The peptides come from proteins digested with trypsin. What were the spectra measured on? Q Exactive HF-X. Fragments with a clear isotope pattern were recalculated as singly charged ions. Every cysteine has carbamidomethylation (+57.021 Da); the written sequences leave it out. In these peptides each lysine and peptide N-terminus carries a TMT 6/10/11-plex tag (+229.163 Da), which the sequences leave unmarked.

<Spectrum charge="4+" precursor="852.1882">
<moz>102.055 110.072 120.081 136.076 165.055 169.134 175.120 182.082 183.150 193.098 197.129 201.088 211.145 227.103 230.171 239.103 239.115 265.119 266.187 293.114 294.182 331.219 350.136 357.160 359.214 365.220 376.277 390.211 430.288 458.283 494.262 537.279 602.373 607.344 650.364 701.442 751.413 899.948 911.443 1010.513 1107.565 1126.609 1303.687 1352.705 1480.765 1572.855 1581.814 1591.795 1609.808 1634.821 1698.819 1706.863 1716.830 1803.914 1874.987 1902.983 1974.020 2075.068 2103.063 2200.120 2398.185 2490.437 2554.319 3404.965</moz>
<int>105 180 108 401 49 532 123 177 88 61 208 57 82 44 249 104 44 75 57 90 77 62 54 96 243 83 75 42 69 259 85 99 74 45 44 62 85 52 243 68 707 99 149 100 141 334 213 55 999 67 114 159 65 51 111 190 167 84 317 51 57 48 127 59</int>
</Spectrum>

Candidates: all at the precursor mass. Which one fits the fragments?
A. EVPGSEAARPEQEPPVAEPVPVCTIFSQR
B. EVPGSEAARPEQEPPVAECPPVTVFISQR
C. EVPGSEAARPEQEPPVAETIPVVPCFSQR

Best fit: A
The matched b and y ions number 21 for A, 15 for B and 15 for C.

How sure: 99%
Marked peaks:
- 102.055: imm E
- 120.081: imm F
- 169.134: int(VP-CO)
- 175.120: y1
- 197.129: int(VP)
- 201.088: int(EA)
- 227.103: int(PE)
- 230.171: cleaved tag
- 294.182: int(PPV)
- 331.219: a1
- 357.160: int(PVC)
- 359.214: b1
- 365.220: int(PPVA)
- 390.211: y3
- 430.288: a2
- 458.283: b2
- 494.262: int(PPVAE)
- 537.279: y4
- 650.364: y5
- 751.413: y6
- 911.443: y7
- 1010.513: y8
- 1107.565: y9
- 1126.609: b9
- 1303.687: y11
- 1352.705: b11
- 1480.765: b12
- 1581.814: a13
- 1591.795: b13-H2O
- 1609.808: b13
- 1706.863: b14
- 1803.914: b15
- 1874.987: a16
- 1902.983: b16
- 1974.020: b17
- 2075.068: a18
- 2103.063: b18
- 2200.120: b19